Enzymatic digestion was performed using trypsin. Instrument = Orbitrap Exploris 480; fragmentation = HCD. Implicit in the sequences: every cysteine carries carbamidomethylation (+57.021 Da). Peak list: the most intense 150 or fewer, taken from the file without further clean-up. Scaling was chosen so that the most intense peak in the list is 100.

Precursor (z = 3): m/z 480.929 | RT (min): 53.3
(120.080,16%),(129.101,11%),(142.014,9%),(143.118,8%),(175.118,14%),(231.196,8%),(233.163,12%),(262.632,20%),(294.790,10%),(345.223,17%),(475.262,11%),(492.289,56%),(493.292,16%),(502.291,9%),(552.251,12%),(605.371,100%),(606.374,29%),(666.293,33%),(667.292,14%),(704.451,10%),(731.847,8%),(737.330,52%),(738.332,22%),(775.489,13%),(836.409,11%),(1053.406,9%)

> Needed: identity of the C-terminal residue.
R, arginine.

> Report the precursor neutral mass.
1439.765 Da, i.e. (m/z − 1.00728) × 3.

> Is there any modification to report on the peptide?
No.

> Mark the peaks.
ion	m/z
y1	175.118
y3	345.223
y4	492.289
y5	605.371
y6	704.451
y7	775.489
b4	552.251
b5	666.293
b6	737.330
b7	836.409
y4-17	475.262
immonium F	120.080
y4 isotope	493.292
y5 isotope	606.374
b5 isotope	667.292
b6 isotope	738.332

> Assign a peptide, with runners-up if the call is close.
HDWLNAVLFAVR [99%]

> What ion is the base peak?
m/z 605.371 represents y5, namely the last 5 residues (LFAVR), charge 1+.